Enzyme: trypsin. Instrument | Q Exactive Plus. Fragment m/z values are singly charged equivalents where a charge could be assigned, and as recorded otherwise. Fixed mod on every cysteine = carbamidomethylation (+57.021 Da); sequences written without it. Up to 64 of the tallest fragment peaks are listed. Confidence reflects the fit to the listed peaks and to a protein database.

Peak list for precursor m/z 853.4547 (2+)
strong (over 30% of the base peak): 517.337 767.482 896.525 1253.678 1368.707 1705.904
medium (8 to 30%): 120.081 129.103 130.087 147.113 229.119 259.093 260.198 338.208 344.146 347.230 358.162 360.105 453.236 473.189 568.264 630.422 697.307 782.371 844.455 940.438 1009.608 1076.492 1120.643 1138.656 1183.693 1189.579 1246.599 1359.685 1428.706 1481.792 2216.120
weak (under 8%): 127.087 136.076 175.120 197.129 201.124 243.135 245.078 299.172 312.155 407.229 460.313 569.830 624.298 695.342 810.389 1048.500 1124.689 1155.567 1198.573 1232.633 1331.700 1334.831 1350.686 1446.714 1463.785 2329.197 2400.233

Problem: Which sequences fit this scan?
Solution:
  (-17.03)-QILDDELEHIGISLK [high]

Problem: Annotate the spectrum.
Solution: y_1-18 = 129.103, y_1-17 = 130.087, y_1 = 147.113, a_2 = 197.129, internal IS = 201.124, internal LD = 229.119, internal EL = 243.135, internal DE = 245.078, y_2 = 260.198, b_3 = 338.208, internal LDD = 344.146, y_3 = 347.230, internal DEL = 358.162, internal DDE = 360.105, b_4 = 453.236, y_4 = 460.313, internal LDDE = 473.189, y_5 = 517.337, b_5 = 568.264, y_10(2+) = 569.830, y_6 = 630.422, b_6 = 697.307, y_7 = 767.482, b_7 = 810.389, parent-18(2+) = 844.455, y_8 = 896.525, y_9 = 1009.608, a_9 = 1048.500, b_9 = 1076.492, y_10-18 = 1120.643, y_10 = 1138.656, b_10 = 1189.579, b_11 = 1246.599, y_11 = 1253.678, y_12-18 = 1350.686, b_12 = 1359.685, y_12 = 1368.707, b_13-18 = 1428.706, b_13 = 1446.714, y_13-18 = 1463.785, y_13 = 1481.792, parent = 1705.904

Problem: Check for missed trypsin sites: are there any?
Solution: Zero.

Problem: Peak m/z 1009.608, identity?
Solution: m/z 1009.608 represents y_9, namely the last 9 residues (LEHIGISLK), charge 1+.

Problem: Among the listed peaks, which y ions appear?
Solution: y1, y2, y3, y4, y5, y6, y7, y8, y9, y10, y11, y12 and y13.

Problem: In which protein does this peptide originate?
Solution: GTP pyrophosphokinase (TUM16652_19980, A0ABD0BTE5), residues 509 to 523; number of other genes with the same peptide: 7.